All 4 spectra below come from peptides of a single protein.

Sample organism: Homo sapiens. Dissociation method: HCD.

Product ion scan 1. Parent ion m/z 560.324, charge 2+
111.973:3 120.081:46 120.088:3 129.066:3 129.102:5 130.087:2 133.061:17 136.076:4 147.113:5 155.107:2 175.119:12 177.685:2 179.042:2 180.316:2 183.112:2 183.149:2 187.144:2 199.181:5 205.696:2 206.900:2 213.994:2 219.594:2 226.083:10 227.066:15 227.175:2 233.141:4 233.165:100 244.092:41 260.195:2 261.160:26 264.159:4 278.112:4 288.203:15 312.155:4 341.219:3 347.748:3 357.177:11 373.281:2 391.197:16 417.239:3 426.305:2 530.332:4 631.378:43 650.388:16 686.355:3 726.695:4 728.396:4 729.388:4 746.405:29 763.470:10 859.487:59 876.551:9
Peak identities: 120.08 (imm(F)) | 175.12 (y1) | 199.18 (int. II-CO) | 227.18 (int. II) | 233.17 (a2) | 261.16 (b2) | 288.20 (y2) | 530.33 (y4) | 631.38 (y5) | 728.40 (y6-H2O) | 746.41 (y6) | 859.49 (y7)
Candidate sequences: {"FIIDTLELR": "high"}

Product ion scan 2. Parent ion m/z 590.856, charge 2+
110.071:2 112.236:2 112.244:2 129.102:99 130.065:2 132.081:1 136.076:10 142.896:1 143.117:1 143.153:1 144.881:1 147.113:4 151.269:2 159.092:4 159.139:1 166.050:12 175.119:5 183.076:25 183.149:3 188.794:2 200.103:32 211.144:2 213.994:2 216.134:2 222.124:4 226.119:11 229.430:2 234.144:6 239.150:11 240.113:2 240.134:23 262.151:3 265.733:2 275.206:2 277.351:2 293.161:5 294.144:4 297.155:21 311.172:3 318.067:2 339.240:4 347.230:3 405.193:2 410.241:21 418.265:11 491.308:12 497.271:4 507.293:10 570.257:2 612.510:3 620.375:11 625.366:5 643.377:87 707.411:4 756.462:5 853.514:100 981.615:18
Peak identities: 129.10 (y1-H2O) | 147.11 (y1) | 183.08 (b2-NH3) | 183.15 (int. PL-CO) | 200.10 (b2) | 211.14 (int. PL) | 216.13 (y2-H2O) | 226.12 (int. PQ) | 234.14 (y2) | 297.16 (int. PQA) | 311.17 (b3-NH3) | 339.24 (int. KPL) | 347.23 (y3) | 410.24 (int. LPQA) | 418.27 (y4) | 491.31 (y9 2+) | 497.27 (int. PQALS) | 507.29 (int. PLPQA) | 620.38 (int. PLPQAL) | 625.37 (y6-H2O) | 643.38 (y6) | 756.46 (y7) | 853.51 (y8) | 981.62 (y9)
Candidate sequences: {"AQKPLPQALSK": "high"}

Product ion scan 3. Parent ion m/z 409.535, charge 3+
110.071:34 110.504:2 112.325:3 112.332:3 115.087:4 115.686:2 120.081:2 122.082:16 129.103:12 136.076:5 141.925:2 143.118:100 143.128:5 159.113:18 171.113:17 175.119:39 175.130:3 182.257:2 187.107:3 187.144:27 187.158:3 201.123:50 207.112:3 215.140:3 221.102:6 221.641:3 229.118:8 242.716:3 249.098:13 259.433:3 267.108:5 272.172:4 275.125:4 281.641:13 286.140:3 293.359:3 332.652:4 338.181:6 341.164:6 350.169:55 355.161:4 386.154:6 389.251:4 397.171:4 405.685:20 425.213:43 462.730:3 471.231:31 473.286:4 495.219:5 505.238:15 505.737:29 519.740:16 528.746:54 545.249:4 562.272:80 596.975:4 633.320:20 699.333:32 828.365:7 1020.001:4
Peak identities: 110.07 (imm(H)) | 136.08 (imm(Y)) | 143.12 (a2) | 171.11 (b2) | 175.12 (y1) | 201.12 (int. DL-CO) | 229.12 (int. DL) | 249.10 (int. EH-H2O) | 267.11 (int. EH) | 275.13 (int. HH) | 281.64 (y4 2+) | 286.14 (b3) | 338.18 (y2) | 341.16 (y5-H2O 2+) | 350.17 (y5 2+) | 405.69 (y6-H2O 2+) | 425.21 (y3) | 471.23 (y7 2+) | 495.22 (int. DLEH) | 519.74 (y8-H2O 2+) | 528.75 (y8 2+) | 545.25 (y4-NH3) | 562.27 (y4) | 699.33 (y5) | 828.37 (y6)
Candidate sequences: {"AVDLEHHSYR": "high"}

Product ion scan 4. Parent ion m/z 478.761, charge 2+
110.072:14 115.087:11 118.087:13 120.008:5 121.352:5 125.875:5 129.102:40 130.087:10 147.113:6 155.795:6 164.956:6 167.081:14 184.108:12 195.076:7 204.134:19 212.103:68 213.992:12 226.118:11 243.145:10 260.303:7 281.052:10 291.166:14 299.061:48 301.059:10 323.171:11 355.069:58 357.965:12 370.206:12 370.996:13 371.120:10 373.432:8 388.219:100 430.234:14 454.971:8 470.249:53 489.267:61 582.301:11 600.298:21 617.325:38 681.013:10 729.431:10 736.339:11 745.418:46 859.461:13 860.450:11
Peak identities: 129.10 (y1-H2O) | 130.09 (y1-NH3) | 147.11 (y1) | 184.11 (a2) | 195.08 (b2-NH3) | 204.13 (y2) | 212.10 (b2) | 226.12 (b4-NH3 2+) | 243.15 (int. NK) | 291.17 (y3) | 323.17 (b3-NH3) | 370.21 (y4-H2O) | 388.22 (y4) | 430.23 (y8 2+) | 470.25 (parent-NH3 2+) | 489.27 (y5) | 600.30 (y6-NH3) | 617.33 (y6) | 745.42 (y7) | 859.46 (y8)
Candidate sequences: {"PNKQTPSGK": "high"}

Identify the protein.
Exosome complex component 10 (EXOSC10, Q01780).

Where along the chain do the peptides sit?
AQKPLPQALSK (208-218), AVDLEHHSYR (311-320), FIIDTLELR (338-346), PNKQTPSGK (842-850).

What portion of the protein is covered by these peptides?
A total of 39 of 885 residues (4%).